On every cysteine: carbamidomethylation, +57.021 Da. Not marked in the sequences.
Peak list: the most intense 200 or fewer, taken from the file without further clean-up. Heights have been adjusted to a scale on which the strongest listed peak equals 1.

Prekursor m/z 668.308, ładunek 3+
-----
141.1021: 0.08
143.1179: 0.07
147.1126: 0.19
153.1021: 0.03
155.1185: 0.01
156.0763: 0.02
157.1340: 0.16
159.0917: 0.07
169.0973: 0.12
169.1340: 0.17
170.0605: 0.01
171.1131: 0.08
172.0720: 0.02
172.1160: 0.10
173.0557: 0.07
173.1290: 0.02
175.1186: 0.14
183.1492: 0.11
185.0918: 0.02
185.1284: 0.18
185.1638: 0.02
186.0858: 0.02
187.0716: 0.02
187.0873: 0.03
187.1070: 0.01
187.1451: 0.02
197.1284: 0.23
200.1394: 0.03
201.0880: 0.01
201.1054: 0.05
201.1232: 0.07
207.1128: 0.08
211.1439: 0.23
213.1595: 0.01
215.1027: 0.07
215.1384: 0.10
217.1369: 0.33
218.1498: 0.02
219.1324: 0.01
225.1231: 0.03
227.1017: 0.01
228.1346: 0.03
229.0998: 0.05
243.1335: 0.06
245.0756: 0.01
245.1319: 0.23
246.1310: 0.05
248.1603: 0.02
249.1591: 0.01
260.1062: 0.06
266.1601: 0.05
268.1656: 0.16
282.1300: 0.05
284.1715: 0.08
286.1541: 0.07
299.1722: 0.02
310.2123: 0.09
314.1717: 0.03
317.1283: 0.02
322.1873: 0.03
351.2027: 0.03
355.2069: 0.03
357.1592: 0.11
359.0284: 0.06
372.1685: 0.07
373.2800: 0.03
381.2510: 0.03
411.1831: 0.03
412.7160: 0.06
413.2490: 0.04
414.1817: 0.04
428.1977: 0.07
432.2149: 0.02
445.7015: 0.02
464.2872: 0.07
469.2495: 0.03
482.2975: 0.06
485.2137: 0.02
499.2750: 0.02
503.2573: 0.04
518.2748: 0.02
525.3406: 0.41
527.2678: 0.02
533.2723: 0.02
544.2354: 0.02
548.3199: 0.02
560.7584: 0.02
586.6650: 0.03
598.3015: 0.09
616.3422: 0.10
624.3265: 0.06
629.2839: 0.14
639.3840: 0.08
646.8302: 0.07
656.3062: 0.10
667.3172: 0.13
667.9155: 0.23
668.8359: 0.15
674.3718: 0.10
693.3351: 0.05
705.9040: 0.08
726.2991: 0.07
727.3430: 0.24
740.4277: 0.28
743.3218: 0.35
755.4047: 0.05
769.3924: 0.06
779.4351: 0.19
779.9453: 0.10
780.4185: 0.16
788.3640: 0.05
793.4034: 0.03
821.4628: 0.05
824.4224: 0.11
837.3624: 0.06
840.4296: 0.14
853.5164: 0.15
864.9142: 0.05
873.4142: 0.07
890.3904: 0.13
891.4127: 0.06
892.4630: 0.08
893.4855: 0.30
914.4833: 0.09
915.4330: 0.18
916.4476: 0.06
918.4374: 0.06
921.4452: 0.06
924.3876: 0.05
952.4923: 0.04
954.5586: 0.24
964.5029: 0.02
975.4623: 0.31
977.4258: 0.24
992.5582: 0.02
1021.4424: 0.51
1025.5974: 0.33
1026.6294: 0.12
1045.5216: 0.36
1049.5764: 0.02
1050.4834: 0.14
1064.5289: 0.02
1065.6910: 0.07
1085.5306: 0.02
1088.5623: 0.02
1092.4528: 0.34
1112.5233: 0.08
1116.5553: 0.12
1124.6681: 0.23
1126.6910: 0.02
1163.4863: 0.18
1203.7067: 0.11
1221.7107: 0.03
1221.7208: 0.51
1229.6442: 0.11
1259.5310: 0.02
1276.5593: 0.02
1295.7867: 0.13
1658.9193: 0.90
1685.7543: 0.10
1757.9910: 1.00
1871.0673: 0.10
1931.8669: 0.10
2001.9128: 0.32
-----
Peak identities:
| m/z | ion |
|---|---|
| 147.1126 | y1 |
| 284.1715 | y2 |
| 355.2069 | y3 |
| 469.2495 | y4 |
| 629.2839 | y5 |
| 743.3218 | y6 |
| 372.1685 | y6^2 |
| 890.3904 | y7 |
| 445.7015 | y7^2 |
| 977.4258 | y8 |
| 1092.4528 | y9 |
| 1163.4863 | y10 |
| 1276.5593 | y11 |
| 788.3640 | y14^2 |
| 1931.8669 | y17 |
| 169.0973 | b2 |
| 428.1977 | b4 |
| 485.2137 | b5 |
| 598.3015 | b6 |
| 727.3430 | b7 |
| 840.4296 | b8 |
| 266.1601 | y2-H2O |
| 726.2991 | y6-NH3 |
| 1685.7543 | y15-H2O |
| 282.1300 | b3-H2O |
| 141.1021 | a2 |
Possible identities: {"APMQGIELADSFNCNAHK": "secure"}
Bonds covered: 16 of 17
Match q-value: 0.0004
Protein: Aromatic-L-amino-acid decarboxylase (NEMVEDRAFT_v1g204120, A7RYR9)
Species: Nematostella vectensis
Neutral mass: 2001.902 Da
Order not fixed by the main ion series: M3-Q4

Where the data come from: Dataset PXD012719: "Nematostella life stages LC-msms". The sample material stems from Nematostella vectensis. Enzyme: trypsin. Instrument | Q Exactive. Fragment peaks have been charge-reduced to 1+ wherever their charge could be determined.